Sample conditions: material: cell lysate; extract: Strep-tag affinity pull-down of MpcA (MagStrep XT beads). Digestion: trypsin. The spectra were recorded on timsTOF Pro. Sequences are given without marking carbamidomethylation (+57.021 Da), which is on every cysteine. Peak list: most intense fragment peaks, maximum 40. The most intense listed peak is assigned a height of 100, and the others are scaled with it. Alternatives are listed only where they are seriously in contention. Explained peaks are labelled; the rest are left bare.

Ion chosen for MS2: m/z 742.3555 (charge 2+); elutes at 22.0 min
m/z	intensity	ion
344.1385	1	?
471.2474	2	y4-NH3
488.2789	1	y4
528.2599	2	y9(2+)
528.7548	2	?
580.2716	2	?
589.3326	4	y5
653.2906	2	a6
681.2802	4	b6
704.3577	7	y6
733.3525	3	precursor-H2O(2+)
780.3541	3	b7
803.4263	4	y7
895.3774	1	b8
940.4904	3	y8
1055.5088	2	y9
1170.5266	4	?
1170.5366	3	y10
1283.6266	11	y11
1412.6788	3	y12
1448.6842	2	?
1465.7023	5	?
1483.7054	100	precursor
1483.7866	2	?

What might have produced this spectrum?
AELDDHVDTIAER
Confidence in the match: 99%